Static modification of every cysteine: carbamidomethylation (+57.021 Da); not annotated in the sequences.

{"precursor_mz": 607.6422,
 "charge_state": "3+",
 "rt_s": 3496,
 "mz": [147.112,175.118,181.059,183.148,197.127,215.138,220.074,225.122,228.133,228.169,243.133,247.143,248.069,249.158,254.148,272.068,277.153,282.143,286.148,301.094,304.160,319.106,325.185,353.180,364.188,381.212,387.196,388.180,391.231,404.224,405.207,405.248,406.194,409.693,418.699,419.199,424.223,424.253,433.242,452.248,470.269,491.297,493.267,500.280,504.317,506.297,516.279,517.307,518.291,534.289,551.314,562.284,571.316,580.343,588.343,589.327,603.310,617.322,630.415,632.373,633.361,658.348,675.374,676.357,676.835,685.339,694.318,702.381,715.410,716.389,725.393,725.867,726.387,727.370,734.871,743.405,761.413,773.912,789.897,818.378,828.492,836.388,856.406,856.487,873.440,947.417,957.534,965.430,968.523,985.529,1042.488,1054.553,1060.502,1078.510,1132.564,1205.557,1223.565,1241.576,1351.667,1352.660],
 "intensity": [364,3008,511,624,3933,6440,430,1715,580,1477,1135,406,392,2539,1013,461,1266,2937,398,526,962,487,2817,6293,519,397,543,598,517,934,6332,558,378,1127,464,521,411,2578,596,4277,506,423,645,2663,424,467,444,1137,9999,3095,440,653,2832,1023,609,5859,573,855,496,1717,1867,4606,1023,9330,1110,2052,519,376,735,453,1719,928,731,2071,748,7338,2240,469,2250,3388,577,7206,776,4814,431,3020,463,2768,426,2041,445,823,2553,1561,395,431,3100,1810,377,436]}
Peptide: no peptide assigned
Observed mass: 1819.905 Da

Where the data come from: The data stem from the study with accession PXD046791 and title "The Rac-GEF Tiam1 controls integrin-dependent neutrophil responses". Sample from Mus musculus. The study asks how the Rac-GEF Tiam1 controls neutrophil adhesion, migration and effector responses. Proteins binding nucleotide-free GST-Rac1-G15A were pulled down from fMLP-stimulated wild type and Tiam1 knockout mouse neutrophils and identified by mass spectrometry. Sample details: material: neutrophils; treatment: fMLP; bait GST-Rac1-G15A; extract: GST-Rac1-G15A pull-down, high-pH reversed-phase fractions. The digestion used trypsin. Instrument: Orbitrap Fusion Lumos (fragmentation by HCD).